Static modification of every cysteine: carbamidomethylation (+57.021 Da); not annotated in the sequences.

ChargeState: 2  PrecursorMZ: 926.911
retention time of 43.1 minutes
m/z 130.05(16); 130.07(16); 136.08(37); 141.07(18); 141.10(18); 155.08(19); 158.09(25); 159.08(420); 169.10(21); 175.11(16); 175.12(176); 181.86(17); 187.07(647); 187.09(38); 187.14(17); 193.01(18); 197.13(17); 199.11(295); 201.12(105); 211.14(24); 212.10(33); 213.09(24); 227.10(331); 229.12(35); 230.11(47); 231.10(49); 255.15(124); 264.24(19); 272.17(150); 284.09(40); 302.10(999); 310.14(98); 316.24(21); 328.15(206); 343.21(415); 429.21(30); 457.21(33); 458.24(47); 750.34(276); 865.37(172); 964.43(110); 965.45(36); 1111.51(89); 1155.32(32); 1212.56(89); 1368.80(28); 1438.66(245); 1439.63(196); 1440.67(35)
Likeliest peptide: DADLPETFVDYEDAPR
Probability: 0.99
Runners-up: none
PTMs: none; Formula: C81H117N19O31; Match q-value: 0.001; Observed mass: 1851.807 Da; Stretches of unproven order: D1-A2, P5-E6, Y11-E12
Ions assigned: imm. Y 136.08 | int(AP-CO) 141.10 | y1-NH3 158.09 | a2 159.08 | int(AP) 169.10 | y1 175.12 | b2 187.07 | int(PE-CO) 199.11 | int(DL-CO) 201.12 | int(LP) 211.14 | int(ET-H2O) 213.09 | int(PE) 227.10 | int(DL) 229.12 | int(ET) 231.10 | y2-NH3 255.15 | y2 272.17 | b3-H2O 284.09 | b3 302.10 | int(PET-H2O) 310.14 | int(PET) 328.15 | y3 343.21 | y4 458.24 | y6 750.34 | y7 865.37 | y8 964.43 | y9 1111.51 | y10 1212.56 | y12 1438.66

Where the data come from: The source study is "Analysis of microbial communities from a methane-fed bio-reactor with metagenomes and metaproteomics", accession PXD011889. Sample details: organism: bioreactor microbial community (Methylocystis, Pseudoxanthomonas, Meiothermus); treatment: methane with selenate as electron acceptor. The protease here was trypsin. Acquired on Q Exactive Plus with HCD.